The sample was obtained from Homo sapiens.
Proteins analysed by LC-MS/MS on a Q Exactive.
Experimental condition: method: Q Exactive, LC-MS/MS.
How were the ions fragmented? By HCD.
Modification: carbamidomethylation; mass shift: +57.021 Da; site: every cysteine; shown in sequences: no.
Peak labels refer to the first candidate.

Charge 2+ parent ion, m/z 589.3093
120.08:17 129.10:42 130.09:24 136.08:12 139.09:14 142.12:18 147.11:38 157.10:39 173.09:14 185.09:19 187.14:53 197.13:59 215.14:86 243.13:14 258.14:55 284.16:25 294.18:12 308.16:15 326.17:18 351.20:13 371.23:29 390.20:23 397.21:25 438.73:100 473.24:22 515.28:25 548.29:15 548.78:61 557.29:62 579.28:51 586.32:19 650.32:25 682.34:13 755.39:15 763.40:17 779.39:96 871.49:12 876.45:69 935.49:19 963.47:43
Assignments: 147.11 = y1; 294.18 = y2; 351.20 = y3; 682.34 = y6; 779.39 = y7; 390.20 = y7 2+; 876.45 = y8; 438.73 = y8 2+; 963.47 = y9; 215.14 = b2; 129.10 = y1-H2O; 130.09 = y1-NH3; 473.24 = y9-H2O 2+; 197.13 = b2-H2O; 284.16 = b3-H2O; 187.14 = a2; 157.10 = int. SP-CO; 185.09 = int. SP; 397.21 = int. PPTT; 120.08 = imm. F
Possible identities:
1. LTSPPTTEGFK | very high, 99%
Modifications: none
Molecular formula: C53H84N12O18
Explained intensity: 61%
Cleavages seen: 7 of 10
Protein: Glycogen [starch] synthase, liver (GYS2, P54840)
Position in protein: 625-635
Observed mass: 1176.604 Da
Residues whose order the peaks leave open: L1-T2, T6-E8